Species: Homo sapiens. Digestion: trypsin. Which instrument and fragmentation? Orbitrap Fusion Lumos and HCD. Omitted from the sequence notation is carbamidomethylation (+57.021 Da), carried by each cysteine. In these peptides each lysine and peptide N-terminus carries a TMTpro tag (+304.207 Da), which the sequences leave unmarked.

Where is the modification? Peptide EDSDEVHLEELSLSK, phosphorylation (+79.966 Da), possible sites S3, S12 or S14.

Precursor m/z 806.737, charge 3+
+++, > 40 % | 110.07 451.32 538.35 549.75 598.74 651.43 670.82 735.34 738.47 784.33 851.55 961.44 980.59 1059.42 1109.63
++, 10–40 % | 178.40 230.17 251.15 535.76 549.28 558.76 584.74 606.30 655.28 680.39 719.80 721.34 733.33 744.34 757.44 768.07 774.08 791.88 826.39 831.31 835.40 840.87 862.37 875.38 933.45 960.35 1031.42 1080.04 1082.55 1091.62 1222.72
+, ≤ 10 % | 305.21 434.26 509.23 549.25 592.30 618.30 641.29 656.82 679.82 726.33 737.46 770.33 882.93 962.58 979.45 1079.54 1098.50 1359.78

The modification is on S3: EDS(+79.97)DEVHLEELSLSK. For b7 2+ at 598.74, y4 at 738.47 and y7 at 1109.63, S3 gives a match and placement on S12 gives none. Ion(s) y2 at 538.35, y4 at 738.47 and y7 at 1109.63: match for S3, no match for S14.

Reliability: 99%
Ions assigned: 110.07 is H immonium | 251.15 is int(HL) | 305.21 is whole tag | 434.26 is b1 | 451.32 is y1 | 509.23 is int(HLEE) | 538.35 is y2 | 549.28 is b2 | 549.75 is b7-H3PO4 2+ | 598.74 is b7 2+ | 606.30 is b8-H3PO4 2+ | 618.30 is b3-H3PO4 | 651.43 is y3 | 655.28 is b8 2+ | 670.82 is b9-H3PO4 2+ | 680.39 is y9 2+ | 719.80 is b9 2+ | 733.33 is b4-H3PO4 | 735.34 is b10-H3PO4 2+ | 738.47 is y4 | 774.08 is p-H3PO4 3+ | 784.33 is b10 2+ | 791.88 is b11-H3PO4 2+ | 831.31 is b4 | 835.40 is b12-H3PO4 2+ | 840.87 is b11 2+ | 851.55 is y5 | 862.37 is b5-H3PO4 | 875.38 is b12-H2O 2+ | 960.35 is b5 | 961.44 is b6-H3PO4 | 962.58 is y6-H2O | 980.59 is y6 | 1031.42 is a6 | 1059.42 is b6 | 1091.62 is y7-H2O | 1098.50 is b7-H3PO4 | 1109.63 is y7 | 1222.72 is y8 | 1359.78 is y9